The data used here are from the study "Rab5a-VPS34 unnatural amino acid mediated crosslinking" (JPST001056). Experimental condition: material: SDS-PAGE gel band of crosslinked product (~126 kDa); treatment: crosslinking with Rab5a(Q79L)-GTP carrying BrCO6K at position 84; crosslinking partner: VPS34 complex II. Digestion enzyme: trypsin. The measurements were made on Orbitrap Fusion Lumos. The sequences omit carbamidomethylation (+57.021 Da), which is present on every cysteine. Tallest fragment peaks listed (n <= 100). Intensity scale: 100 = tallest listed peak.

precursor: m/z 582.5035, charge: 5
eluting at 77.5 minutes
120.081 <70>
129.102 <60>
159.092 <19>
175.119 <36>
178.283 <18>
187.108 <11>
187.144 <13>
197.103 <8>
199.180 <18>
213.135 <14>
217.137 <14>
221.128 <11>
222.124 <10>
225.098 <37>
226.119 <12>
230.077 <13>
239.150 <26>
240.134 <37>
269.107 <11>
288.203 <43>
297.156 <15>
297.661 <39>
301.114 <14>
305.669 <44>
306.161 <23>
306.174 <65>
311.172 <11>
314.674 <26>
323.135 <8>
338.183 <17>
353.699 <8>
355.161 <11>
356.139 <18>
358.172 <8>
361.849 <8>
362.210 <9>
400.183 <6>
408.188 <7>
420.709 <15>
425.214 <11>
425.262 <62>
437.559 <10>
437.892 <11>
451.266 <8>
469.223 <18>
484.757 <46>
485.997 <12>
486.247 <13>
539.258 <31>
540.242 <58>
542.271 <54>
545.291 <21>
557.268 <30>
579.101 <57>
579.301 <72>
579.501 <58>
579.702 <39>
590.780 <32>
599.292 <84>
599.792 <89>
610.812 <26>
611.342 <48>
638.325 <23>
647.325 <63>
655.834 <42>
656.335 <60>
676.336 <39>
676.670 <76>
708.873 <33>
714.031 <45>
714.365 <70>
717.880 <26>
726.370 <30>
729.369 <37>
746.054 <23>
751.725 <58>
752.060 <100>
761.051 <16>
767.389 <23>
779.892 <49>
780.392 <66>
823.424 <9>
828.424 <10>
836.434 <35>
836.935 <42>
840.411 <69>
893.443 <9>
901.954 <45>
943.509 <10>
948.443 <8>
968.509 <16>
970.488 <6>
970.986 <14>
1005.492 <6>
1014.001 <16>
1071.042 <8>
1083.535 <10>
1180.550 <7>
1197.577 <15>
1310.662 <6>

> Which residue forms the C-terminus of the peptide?
That is arginine (R).

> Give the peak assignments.
y1 = 175.119; y2 = 288.203; y3 = 425.262; y3^2 = 213.135; y4 = 611.342; y4^2 = 306.174; y5 = 726.370; y6 = 840.411; y6^2 = 420.709; y7 = 968.509; y7^2 = 484.757; y8 = 1083.535; y8^2 = 542.271; y8^3 = 361.849; y9 = 1197.577; y9^2 = 599.292; y10 = 1310.662; y10^2 = 655.834; y10^3 = 437.559; y11^2 = 729.369; y12^2 = 779.892; y13^2 = 836.434; y14^2 = 901.954; y15^2 = 970.488; y15^3 = 647.325; y16^2 = 1014.001; y16^3 = 676.336; y17^3 = 714.031; y18^3 = 751.725; b5 = 557.268; b6 = 656.335; y4-NH3^2 = 297.661; y9-NH3 = 1180.550; y9-NH3^2 = 590.780; y14-NH3^2 = 893.443; y16-NH3^2 = 1005.492; b2-H2O = 239.150; b2-NH3 = 240.134; b2-H2O^2 = 120.081; b3-NH3 = 311.172; b4-NH3 = 425.214; b5-H2O = 539.258; b5-NH3 = 540.242; b6-H2O = 638.325; b10-NH3^2 = 545.291; b11-NH3^2 = 610.812; b13-NH3^2 = 717.880; precursor-NH3^5 = 579.101; int SH-CO = 197.103; int SH = 225.098; int ND = 230.077; int HM = 269.107; int AND = 301.114; int LSH = 338.183; int SHM = 356.139; int NDK = 358.172; int ITF = 362.210; int ANDV = 400.183; int LLSH = 451.266; int LSHM = 469.223; immonium W = 159.092; y10^3+i = 437.892; precursor-NH3^5+i = 579.301; precursor-NH3^5+2i = 579.501; precursor-NH3^5+3i = 579.702; y9^2+i = 599.792; y16^3+i = 676.670; y17^3+i = 714.365; y18^3+i = 752.060; y12^2+i = 780.392; y13^2+i = 836.935

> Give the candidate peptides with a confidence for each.
#1 QKANDVLLSHMITFLNDKNDWHLR - 0.99

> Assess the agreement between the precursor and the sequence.
Error -0.1 ppm vs. calculated m/z 582.5036.